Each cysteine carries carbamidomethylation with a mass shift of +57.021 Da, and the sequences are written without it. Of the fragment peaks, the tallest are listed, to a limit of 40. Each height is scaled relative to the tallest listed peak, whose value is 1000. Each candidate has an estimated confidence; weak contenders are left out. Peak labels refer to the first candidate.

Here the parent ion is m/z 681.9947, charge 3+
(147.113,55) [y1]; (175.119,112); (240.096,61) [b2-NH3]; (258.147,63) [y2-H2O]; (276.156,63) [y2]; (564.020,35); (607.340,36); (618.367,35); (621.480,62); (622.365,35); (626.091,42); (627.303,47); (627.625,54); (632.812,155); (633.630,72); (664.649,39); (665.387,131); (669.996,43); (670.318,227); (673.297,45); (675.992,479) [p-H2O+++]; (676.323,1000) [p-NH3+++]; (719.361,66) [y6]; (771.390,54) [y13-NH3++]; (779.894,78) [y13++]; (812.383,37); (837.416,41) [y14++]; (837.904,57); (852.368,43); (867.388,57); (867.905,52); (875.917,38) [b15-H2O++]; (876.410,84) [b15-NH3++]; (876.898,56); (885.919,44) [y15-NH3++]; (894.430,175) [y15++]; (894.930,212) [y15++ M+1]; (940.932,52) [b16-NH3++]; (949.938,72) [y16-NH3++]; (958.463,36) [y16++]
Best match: QQNDQNRPSEKGEKEEK (prob. 90%)
Molecular formula: C81H134N28O34
Precursor error: +0.3 ppm
Explained intensity: 64%
Bond coverage: 7 of 16
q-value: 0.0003
Precursor neutral mass: 2042.962 Da
Order not shown by the fragments: Q5-K11, G12-E15

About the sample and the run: The sample is from Homo sapiens. The proteins had been digested by trypsin. Fragment spectra were generated by HCD and measured on Q Exactive HF.